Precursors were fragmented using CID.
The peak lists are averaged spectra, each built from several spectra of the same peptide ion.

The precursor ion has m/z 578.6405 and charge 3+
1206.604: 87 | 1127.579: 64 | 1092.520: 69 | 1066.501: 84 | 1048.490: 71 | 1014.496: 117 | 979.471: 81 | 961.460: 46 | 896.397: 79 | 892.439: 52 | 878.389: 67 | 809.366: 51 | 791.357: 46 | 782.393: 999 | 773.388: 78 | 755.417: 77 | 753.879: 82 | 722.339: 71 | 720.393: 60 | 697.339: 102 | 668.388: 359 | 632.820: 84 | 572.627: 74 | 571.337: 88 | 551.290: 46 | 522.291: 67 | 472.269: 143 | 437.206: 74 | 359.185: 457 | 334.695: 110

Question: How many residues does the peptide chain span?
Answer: 17 residues.

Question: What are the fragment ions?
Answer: [(359.19, "y3 +PDK"), (472.27, "y4 +I"), (571.34, "y5 +V"), (668.39, "y6 +P"), (334.70, "y6++"), (755.42, "y7 +S"), (1014.50, "y10 +N[Deamidated]GS"), (1127.58, "y11 +L"), (632.82, "y12++ +H"), (697.34, "y13++ +E"), (753.88, "y14++ +L"), (782.39, "y15++ +G"), (720.39, "b7"), (892.44, "b9 +N[Deamidated]G"), (979.47, "b10 +S"), (1066.50, "b11 +S"), (773.39, "y15-H2O++"), (961.46, "b10-H2O"), (1048.49, "b11-H2O"), (572.63, "precursor-H2O+++"), (437.21, "internal GLEH"), (522.29, "internal PVIPD")]

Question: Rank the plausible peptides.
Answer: GLGLEHLN[Deamidated]GSSPVIPDK
Reliability: 99%

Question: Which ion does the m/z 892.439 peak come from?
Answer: At m/z 892.439: b9, corresponding to the first 9 residues (GLGLEHLNG), charge 1+.

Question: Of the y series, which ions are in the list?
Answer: y3, y4, y5, y6, y7, y10, y11, y12, y13, y14 and y15.

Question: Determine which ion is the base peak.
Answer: At m/z 782.393: y15++, corresponding to the last 15 residues (GLEHLNGSSPVIPDK), charge 2+.